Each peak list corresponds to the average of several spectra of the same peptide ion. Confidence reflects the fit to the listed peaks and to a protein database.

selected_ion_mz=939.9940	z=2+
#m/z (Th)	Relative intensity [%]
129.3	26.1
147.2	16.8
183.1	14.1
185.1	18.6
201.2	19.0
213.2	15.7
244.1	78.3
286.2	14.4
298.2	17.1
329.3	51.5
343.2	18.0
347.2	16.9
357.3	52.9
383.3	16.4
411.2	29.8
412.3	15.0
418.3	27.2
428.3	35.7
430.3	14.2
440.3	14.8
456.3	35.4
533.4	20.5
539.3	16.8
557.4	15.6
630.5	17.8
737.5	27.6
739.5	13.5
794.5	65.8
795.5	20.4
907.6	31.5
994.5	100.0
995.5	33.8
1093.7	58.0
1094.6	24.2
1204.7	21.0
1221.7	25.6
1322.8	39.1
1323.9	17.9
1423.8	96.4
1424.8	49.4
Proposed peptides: {"AGDLVTTQVSLGGFDATVK": "high, 99%"}
Mods: none
Formula: C82H135N21O29
Monoisotopic mass: 1877.9735 Da
Order not shown by the fragments: A1-D3, G13-F14, T17-V18
Ions assigned: 129.3 b2 or y1-18, 147.2 y1, 244.1 b3, 329.3 a4 or y3-18, 347.2 y3, 357.3 b4, 418.3 y4, 428.3 a5, 456.3 b5, 533.4 y5, 539.3 b6-18, 557.4 b6, 630.5 a7, 737.5 y7, 794.5 y8, 795.5 y8 isotope, 907.6 y9, 994.5 y10, 995.5 y10 isotope, 1093.7 y11, 1094.6 y11 isotope, 1204.7 y12-17, 1221.7 y12, 1322.8 y13, 1323.9 y13 isotope, 1423.8 y14, 1424.8 y14 isotope

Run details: Sample species: Zea mays. Spectra were acquired by HCD fragmentation. The fragment scans are low resolution (about ±0.5 m/z).